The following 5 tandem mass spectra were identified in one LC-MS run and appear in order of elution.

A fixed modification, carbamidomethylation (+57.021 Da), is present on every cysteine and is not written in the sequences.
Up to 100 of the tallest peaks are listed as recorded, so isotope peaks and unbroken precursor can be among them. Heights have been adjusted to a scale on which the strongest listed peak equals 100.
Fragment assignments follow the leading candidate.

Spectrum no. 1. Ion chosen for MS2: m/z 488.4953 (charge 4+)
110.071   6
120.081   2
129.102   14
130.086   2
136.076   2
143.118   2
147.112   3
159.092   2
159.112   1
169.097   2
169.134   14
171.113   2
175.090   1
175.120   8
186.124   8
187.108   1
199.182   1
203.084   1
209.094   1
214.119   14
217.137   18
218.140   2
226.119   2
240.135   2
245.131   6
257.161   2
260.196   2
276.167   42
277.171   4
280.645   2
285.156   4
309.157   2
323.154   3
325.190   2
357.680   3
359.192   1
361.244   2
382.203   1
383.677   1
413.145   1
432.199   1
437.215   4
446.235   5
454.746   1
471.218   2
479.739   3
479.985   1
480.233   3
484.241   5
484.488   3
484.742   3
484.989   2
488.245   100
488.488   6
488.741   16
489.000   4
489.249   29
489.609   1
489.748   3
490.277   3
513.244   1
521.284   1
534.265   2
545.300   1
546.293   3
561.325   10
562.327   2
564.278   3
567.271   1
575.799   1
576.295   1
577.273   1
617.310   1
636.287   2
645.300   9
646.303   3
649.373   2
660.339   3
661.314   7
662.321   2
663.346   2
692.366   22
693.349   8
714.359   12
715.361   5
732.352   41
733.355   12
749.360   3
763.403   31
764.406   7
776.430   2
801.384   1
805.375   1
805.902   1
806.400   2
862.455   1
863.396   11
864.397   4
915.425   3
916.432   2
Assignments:
* 175.120 = y1 +R
* 437.215 = y3 +FD
* 534.265 = y4 +P
* 617.310 = y5 +T[-18.0106]
* 309.157 = y5^2+
* 714.359 = y6 +P
* 357.680 = y6^2+
* 801.384 = y7 +S
* 915.425 = y9 +GG
* 805.375 = y15^2+
* 649.373 = b6
* 325.190 = b6^2+
* 454.746 = b8^2+ +MQ
* 575.799 = b11^2+ +QGG
* 513.244 = y10-H2O^2+
* 577.273 = y11-H2O^2+
* 226.119 = b2-NH3
* 763.403 = b7-NH3
* 382.203 = b7-NH3^2+
* 446.235 = b8-NH3^2+
* 567.271 = b11-NH3^2+
* 749.360 = b15-NH3^2+
* 484.241 = precursor-NH3^4+
* 110.071 = immonium H
* 120.081 = immonium F
* 484.488 = precursor-NH3^4+ 13C
* 484.742 = precursor-NH3^4+ 13C2
* 484.989 = precursor-NH3^4+ 13C3
* 715.361 = y6 13C
* 764.406 = b7-NH3 13C
* 916.432 = y9 13C
Likeliest peptide: KNVLGHMQQGGSPT[-18.0106]PFDR
Chance of being right: 90%
Chemical formula: C84H131N27O25S | Mass error: -0.5 ppm | Bond coverage: 10 of 17 | Species: Mus musculus | Order taken from the database: K1-V3, L4-H6, M7-Q8, F16-D17

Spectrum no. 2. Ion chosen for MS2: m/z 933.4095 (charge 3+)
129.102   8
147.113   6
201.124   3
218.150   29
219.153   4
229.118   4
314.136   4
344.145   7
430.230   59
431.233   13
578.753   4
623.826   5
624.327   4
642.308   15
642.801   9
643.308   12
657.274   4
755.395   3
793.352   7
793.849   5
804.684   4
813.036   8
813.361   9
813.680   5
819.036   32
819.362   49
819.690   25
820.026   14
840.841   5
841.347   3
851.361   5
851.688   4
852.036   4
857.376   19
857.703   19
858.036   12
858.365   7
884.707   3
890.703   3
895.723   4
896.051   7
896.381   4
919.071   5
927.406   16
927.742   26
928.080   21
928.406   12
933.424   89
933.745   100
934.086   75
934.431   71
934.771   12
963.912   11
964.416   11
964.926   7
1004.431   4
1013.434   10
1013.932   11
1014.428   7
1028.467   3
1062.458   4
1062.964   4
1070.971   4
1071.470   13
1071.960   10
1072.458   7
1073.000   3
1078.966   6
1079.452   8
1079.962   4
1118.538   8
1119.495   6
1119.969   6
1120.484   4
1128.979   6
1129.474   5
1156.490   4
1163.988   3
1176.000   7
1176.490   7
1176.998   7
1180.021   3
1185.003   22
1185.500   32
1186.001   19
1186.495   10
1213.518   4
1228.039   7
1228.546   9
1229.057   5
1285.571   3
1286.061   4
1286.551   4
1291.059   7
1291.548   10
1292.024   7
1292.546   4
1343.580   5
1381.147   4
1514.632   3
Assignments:
* 147.113 = y1 +K
* 218.150 = y2 +A
* 430.230 = y4 +PD
* 642.308 = y6 +PD
* 755.395 = y7 +I
* 1118.538 = y10 +PEH
* 623.826 = y11^2+ +K
* 793.352 = y13^2+ +WD[+37.9469]
* 963.912 = y16^2+ +PED
* 1071.470 = y18^2+ +SK
* 1128.979 = y19^2+ +D
* 1228.039 = y21^2+ +PT
* 1285.571 = y22^2+ +D
* 857.376 = y22^3+
* 229.118 = b2 +ID
* 344.145 = b3 +D
* 657.274 = b6 +PTD
* 1213.518 = b11
* 840.841 = b14^2+ +WD[+37.9469]K
* 1078.966 = b18^2+
* 1185.003 = b20^2+ +PD
* 1291.059 = b22^2+ +PD
* 129.102 = y1-H2O
* 1062.458 = y18-H2O^2+
* 1119.969 = y19-H2O^2+
* 1176.000 = b20-H2O^2+
* 201.124 = a2
* 927.406 = precursor-H2O^3+
* 314.136 = internal-DPT
* 219.153 = y2 13C
* 431.233 = y4 13C
* 624.327 = y11^2+ 13C
* 643.308 = y6 13C
* 793.849 = y13^2+ 13C
* 841.347 = b14^2+ 13C
* 857.703 = y22^3+ 13C
* 858.036 = y22^3+ 13C2
* 858.365 = y22^3+ 13C3
* 927.742 = precursor-H2O^3+ 13C
* 928.080 = precursor-H2O^3+ 13C2
* 928.406 = precursor-H2O^3+ 13C3
* 964.416 = y16^2+ 13C
* 964.926 = y16^2+ 13C2
* 1062.964 = y18-H2O^2+ 13C
* 1129.474 = y19^2+ 13C
* 1185.500 = b20^2+ 13C
* 1186.001 = b20^2+ 13C2
* 1186.495 = b20^2+ 13C3
* 1228.546 = y21^2+ 13C
* 1229.057 = y21^2+ 13C2
Likeliest peptide: IDDPTDSKPEDWDKPEHIPDPDAK with a calcium ion in place of two protons (+37.947 Da) (unlocalised)
Chance of being right: 90%
Species: Mus musculus

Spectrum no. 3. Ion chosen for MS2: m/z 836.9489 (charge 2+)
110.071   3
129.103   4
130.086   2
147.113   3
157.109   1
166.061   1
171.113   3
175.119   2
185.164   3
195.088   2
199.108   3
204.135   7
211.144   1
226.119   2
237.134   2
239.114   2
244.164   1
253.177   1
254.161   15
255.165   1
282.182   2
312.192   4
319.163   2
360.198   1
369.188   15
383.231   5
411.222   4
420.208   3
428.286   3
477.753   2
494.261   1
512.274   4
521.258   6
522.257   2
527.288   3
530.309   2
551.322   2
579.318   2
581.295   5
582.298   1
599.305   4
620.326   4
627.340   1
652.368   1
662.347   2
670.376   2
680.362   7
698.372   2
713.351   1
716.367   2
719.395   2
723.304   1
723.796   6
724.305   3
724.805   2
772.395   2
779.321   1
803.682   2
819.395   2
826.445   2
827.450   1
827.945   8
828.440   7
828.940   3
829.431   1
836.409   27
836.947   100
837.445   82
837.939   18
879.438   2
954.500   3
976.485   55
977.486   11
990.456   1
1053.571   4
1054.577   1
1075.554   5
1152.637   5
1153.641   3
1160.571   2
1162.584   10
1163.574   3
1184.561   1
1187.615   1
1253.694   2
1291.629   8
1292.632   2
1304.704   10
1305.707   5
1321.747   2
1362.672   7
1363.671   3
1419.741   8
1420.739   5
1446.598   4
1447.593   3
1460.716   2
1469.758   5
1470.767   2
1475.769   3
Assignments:
* 147.113 = y1 +K
* 204.135 = y2 +G
* 319.163 = y3 +D
* 420.208 = y4 +T
* 521.258 = y5 +T
* 620.326 = y6 +V
* 719.395 = y7 +V
* 1304.704 = y13
* 1419.741 = y14 +N[+0.9840]
* 254.161 = b2 +RP
* 369.188 = b3 +N[+0.9840]
* 713.351 = b7
* 826.445 = b8 +I
* 954.500 = b9 +Q
* 477.753 = b9^2+
* 1053.571 = b10 +V
* 527.288 = b10^2+
* 1152.637 = b11 +V
* 1253.694 = b12 +T
* 627.340 = b12^2+
* 1469.758 = b14 +TD
* 129.103 = y1-H2O
* 130.086 = y1-NH3
* 829.431 = y8-H2O
* 237.134 = b2-NH3
* 827.945 = precursor-H2O^2+
* 836.947 = precursor^2+
* 255.165 = b2 13C
* 522.257 = y5 13C
* 827.450 = b8 13C
* 828.440 = precursor-H2O^2+ 13C
* 828.940 = precursor-H2O^2+ 13C2
* 837.445 = precursor^2+ 13C
* 837.939 = precursor^2+ 13C2
* 1054.577 = b10 13C
* 1153.641 = b11 13C
* 1305.707 = y13 13C
* 1420.739 = y14 13C
* 1470.767 = b14 13C
Likeliest peptide: RPN[+0.9840]SGSLIQVVTTDGK
Chance of being right: 99%
Chemical formula: C70H121N21O26 | Mass error: +2.4 ppm | Bond coverage: 11 of 15 | Species: Mus musculus | Order taken from the database: R1-P2, S4-L7

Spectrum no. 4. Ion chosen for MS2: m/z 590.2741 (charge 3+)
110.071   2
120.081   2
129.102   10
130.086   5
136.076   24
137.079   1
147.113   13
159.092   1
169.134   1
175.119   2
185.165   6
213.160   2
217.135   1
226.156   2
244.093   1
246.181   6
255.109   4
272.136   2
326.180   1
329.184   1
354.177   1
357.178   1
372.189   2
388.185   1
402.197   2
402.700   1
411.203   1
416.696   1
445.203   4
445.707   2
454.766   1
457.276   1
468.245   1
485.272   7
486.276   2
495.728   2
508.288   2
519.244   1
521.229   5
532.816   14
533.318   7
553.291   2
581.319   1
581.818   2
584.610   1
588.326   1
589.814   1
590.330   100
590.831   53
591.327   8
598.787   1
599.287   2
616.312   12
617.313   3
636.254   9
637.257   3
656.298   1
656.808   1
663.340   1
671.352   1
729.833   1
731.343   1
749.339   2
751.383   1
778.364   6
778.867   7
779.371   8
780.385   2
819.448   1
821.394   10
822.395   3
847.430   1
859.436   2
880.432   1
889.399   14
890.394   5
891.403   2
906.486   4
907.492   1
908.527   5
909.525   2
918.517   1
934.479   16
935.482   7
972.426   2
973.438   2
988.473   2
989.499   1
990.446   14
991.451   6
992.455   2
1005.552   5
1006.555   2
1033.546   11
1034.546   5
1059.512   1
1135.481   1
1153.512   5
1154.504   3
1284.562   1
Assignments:
* 175.119 = y1 +R
* 521.229 = y3 +CW
* 636.254 = y4 +D
* 749.339 = y5 +L
* 416.696 = y6^2+ +T[-18.0106]
* 889.399 = y7 +G
* 445.203 = y7^2+
* 990.446 = y8 +T
* 495.728 = y8^2+
* 1153.512 = y9 +Y
* 1284.562 = y10 +M
* 372.189 = b4
* 485.272 = b5 +I
* 616.312 = b6 +M
* 779.371 = b7 +Y
* 880.432 = b8 +T
* 972.426 = y8-H2O
* 1135.481 = y9-H2O
* 120.081 = b3-H2O^2+
* 354.177 = b4-H2O
* 468.245 = b5-NH3
* 599.287 = b6-NH3
* 457.276 = a5
* 751.383 = a7
* 584.610 = precursor-NH3^3+
* 244.093 = internal-GAD
* 357.178 = internal-GADI
* 136.076 = immonium Y
* 159.092 = immonium W
* 137.079 = immonium Y 13C
* 445.707 = y7^2+ 13C
* 486.276 = b5 13C
* 617.313 = b6 13C
* 637.257 = y4 13C
* 890.394 = y7 13C
* 891.403 = y7 13C2
* 973.438 = y8-H2O 13C
* 991.451 = y8 13C
* 992.455 = y8 13C2
Likeliest peptide: KGADIMYTGT[-18.0106]LDCWR
Chance of being right: 90%
Chemical formula: C77H117N21O23S2 | Mass error: -3.8 ppm | Bond coverage: 10 of 14 | Species: Mus musculus | Order taken from the database: K1-D4, C13-W14

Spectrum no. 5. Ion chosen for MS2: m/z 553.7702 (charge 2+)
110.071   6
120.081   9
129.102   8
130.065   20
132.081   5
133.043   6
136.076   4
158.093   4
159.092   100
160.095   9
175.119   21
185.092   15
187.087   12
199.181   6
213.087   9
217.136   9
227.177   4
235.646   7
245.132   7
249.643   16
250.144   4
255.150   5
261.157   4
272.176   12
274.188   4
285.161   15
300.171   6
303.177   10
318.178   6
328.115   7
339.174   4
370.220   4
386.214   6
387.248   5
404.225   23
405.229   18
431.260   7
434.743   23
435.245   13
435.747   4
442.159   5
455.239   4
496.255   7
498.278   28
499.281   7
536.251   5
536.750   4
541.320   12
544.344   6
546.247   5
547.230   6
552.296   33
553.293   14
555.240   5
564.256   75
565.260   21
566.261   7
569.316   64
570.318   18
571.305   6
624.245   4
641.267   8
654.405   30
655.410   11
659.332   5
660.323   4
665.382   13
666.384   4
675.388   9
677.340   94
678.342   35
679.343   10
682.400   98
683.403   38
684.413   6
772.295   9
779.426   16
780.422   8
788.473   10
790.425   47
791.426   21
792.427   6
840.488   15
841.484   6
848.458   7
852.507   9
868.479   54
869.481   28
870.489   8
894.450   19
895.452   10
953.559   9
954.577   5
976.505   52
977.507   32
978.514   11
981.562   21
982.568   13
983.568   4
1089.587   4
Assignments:
* 175.119 = y1 +R
* 274.188 = y2 +V
* 665.382 = y5 +LFM
* 779.426 = y6 +N
* 894.450 = y7 +N[+0.9840]
* 496.255 = y8^2+ +P
* 213.087 = b2 +DP
* 328.115 = b3 +N[+0.9840]
* 442.159 = b4 +N
* 158.093 = y1-NH3
* 185.092 = a2
* 120.081 = immonium F
* 666.384 = y5 13C
* 895.452 = y7 13C
Likeliest peptide: DPN[+0.9840]NLFMVR
Chance of being right: 85%
Chemical formula: C48H75N13O15S | Mass error: +2.9 ppm | Bond coverage: 6 of 8 | Species: Mus musculus | Order taken from the database: L5-M7

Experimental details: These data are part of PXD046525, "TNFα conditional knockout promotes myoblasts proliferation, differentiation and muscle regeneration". Biological source: Mus musculus. The sample: material: primary myoblasts; genotype: floxed control (Tnf flox); time: 2 days differentiation; extract: cytoplasmic protein fraction. Enzyme used for proteolysis: trypsin. The spectra come from Orbitrap Exploris 480, and fragmentation was by HCD.